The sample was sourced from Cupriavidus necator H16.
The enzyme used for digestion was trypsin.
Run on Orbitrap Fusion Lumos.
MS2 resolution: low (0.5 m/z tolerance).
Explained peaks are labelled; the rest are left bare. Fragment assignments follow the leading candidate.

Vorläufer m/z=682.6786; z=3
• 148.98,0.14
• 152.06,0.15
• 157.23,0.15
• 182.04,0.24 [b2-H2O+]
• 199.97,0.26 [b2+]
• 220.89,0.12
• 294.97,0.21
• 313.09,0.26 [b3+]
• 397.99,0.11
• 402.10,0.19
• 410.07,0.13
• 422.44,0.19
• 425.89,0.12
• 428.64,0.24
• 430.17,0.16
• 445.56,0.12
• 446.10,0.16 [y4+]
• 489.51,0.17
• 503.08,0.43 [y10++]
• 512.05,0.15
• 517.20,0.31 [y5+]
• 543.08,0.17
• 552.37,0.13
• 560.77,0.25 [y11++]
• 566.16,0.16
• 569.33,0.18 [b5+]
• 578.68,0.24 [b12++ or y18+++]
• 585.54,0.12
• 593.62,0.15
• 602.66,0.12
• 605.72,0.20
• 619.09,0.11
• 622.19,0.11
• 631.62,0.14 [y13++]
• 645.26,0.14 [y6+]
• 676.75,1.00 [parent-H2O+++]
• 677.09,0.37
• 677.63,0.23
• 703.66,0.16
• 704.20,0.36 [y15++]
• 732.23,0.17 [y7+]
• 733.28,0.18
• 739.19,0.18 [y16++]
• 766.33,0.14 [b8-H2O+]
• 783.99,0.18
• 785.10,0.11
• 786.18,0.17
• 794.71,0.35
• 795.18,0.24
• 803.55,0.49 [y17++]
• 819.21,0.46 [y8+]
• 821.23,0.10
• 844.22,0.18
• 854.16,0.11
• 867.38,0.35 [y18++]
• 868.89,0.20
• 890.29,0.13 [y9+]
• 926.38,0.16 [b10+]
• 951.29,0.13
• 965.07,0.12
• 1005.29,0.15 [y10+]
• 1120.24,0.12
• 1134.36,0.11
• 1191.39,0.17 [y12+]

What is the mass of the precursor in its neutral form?
Mass (neutral) 2045.014 Da, computed as (m/z − 1.00728) × 3.

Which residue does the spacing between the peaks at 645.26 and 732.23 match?
It works out to 86.97, which fits serine (S) (residue mass 87.03).

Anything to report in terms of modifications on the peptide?
No.

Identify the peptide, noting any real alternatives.
QAIKQAGSAADDASSKANQGK (secure, 99%)

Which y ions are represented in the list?
y4, y5, y6, y7, y8, y9, y10, y11, y12, y13, y15, y16, y17 and y18.

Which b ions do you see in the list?
b2, b3, b5 and b10.

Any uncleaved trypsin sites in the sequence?
Yes: after K4 and K16 (2 in all).

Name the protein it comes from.
Pilus assembly protein (H16_A0977, Q0KD01), residues 76 to 96 (other genes whose proteins hold it: 1).